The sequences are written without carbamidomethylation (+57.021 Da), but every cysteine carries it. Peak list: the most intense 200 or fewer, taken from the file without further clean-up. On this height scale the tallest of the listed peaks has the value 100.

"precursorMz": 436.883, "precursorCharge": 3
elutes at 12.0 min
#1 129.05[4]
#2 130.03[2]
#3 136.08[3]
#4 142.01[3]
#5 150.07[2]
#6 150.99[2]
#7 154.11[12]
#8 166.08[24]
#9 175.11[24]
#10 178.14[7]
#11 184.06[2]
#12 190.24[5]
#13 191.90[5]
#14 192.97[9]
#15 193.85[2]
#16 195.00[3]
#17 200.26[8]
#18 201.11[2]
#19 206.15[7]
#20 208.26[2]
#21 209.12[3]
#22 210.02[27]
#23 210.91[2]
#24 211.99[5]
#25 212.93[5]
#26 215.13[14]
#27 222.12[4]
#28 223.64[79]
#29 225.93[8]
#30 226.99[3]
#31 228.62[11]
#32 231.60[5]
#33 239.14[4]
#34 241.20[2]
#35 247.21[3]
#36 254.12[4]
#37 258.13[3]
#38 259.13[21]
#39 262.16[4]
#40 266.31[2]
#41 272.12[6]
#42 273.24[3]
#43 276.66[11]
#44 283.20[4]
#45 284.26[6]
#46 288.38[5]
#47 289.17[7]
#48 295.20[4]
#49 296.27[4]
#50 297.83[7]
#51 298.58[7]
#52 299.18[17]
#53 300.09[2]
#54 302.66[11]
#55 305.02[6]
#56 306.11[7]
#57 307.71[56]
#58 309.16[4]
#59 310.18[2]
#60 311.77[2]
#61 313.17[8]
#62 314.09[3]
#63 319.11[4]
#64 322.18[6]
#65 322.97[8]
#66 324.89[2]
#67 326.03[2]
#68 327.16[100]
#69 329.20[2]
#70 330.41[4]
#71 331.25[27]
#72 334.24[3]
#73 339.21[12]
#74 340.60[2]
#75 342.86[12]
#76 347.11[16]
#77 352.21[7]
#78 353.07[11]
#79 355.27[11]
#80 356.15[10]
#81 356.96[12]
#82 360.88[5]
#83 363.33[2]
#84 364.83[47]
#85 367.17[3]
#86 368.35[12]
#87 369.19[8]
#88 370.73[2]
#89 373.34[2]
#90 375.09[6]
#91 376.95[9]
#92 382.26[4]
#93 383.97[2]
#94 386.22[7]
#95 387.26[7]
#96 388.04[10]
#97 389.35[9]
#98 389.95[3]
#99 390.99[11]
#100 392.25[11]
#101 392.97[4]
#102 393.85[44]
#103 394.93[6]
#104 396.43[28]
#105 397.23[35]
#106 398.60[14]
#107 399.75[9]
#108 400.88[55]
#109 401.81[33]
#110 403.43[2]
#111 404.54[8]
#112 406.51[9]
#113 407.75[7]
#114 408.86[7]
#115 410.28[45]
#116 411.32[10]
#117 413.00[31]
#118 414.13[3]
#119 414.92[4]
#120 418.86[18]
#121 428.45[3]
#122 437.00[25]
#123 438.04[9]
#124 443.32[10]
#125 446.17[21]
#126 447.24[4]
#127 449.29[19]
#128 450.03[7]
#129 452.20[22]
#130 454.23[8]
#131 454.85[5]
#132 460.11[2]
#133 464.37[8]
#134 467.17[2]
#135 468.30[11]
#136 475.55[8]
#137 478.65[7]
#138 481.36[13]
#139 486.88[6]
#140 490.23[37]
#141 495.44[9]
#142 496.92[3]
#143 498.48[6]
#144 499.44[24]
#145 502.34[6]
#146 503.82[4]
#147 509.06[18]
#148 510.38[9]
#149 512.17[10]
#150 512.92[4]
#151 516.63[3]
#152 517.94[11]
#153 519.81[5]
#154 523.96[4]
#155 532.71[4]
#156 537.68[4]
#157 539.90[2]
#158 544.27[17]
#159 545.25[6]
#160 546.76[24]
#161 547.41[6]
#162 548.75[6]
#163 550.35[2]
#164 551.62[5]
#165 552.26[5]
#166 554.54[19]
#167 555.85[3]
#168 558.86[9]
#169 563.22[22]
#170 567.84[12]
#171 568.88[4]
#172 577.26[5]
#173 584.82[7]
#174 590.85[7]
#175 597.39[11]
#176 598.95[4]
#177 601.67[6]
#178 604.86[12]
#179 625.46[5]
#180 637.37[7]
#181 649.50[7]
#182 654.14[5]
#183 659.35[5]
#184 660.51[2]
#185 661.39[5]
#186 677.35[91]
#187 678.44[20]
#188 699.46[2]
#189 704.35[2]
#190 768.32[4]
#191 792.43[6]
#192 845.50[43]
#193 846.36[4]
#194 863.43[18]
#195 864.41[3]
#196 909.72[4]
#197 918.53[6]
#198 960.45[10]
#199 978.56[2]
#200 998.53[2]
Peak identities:
| m/z | ion |
|---|---|
| 175.11 | y1 |
| 331.25 | y2 |
| 446.17 | y3 |
| 223.64 | y3^2+ |
| 307.71 | y5^2+ |
| 364.83 | y6^2+ |
| 327.16 | y8^3+ |
| 546.76 | y9^2+ |
| 393.85 | y10^3+ |
| 467.17 | b4 |
| 792.43 | b7 |
| 863.43 | b8 |
| 567.84 | b10^2+ |
| 449.29 | b4-18 |
| 447.24 | y3 iso1 |
| 864.41 | b8 iso1 |
First choice: ESLHNNPAN(+0.98)RR
Probability correct: 0.99
Other possibilities: -
Modifications: deamidation on N9 | Calculated monoisotopic mass: 1307.6331 Da | Intensity explained: 23% | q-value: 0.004 | From protein: Voltage-dependent calcium channel gamma-3 subunit (Cacng3, Q9JJV5) | Location: 301-311 | Protein's organism: Mus musculus | Observed mass: 1307.627 Da

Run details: The study covers Mus musculus and Rattus norvegicus. Sample details: method: Orbitrap Elite, nanoLC-MS/MS, CID top-10, positive; genotype: wild type; treatment: affinity purification with anti-GluA1-4 antibody mix. Protein digestion was performed with trypsin. Fragmentation by CID. Fragment masses are of low resolution, good to about 0.5 m/z.